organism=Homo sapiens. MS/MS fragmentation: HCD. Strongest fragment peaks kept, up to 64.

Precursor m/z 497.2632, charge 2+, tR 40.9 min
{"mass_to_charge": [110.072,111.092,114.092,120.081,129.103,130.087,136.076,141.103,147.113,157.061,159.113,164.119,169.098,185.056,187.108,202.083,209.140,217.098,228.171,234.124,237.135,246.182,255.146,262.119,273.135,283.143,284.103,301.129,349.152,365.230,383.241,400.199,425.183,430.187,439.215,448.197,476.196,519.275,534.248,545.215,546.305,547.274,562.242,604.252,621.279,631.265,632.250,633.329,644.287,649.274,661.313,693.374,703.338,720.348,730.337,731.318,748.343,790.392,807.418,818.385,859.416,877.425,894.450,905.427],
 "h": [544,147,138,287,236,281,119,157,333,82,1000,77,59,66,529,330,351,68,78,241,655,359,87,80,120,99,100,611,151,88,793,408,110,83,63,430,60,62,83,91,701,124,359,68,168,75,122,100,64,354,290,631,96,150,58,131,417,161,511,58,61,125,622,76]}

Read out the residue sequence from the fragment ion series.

The precursor at m/z 497.2632 with charge 2+ has a neutral mass of 992.512 Da.

With water plus a proton (19.018) as the starting point, the y ladder from the C-terminus reads:
y1 147.113: +128.095 = K
y2 246.182: +99.069 = V
y3 383.241: +137.059 = H
y4 546.305: +163.064 = Y
y5 693.374: +147.069 = F
y6 807.418: +114.044 = N
y7 894.450: +87.032 = S
Remainder from the last y ion to MH+: 99.07 = V

Beginning at a proton (1.007), read the b ions from the N-terminus:
b2 187.108: +186.101 = tentatively S + V, order unknown
b ion 748.343: +561.235 = an unresolved gap
Going from the last b ion to the whole peptide (MH+ minus water): 227.17 = tentatively K + V, order unknown

Peptide: VSNFYHVK | calculated mass: 992.508 Da.

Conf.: 0.99
Ion assignments: {"y1+": 147.11, "y2+": 246.18, "y3+": 383.24, "y4+": 546.31, "y5+": 693.37, "y6+": 807.42, "y7+": 894.45, "b2+": 187.11, "b6+": 748.34, "y1-H2O+": 129.10, "y1-NH3+": 130.09, "y2-H2O+": 228.17, "y3-H2O+": 365.23, "y6-NH3+": 790.39, "y7-NH3+": 877.43, "y7-NH3++": 439.22, "b2-H2O+": 169.10, "b3-H2O+": 283.14, "b6-H2O+": 730.34, "b6-NH3+": 731.32, "a2+": 159.11, "a6+": 720.35, "int(SN)": 202.08, "int(HV-CO)": 209.14, "int(NF-CO)": 234.12, "int(HV)": 237.14, "int(NF)": 262.12, "int(YH-CO)": 273.14, "int(YH)": 301.13, "int(SNF)": 349.15, "int(YHV)": 400.20, "int(NFY)": 425.18, "int(FYH)": 448.20, "int(NFYH)": 562.24, "immonium H": 110.07, "immonium F": 120.08, "immonium Y": 136.08}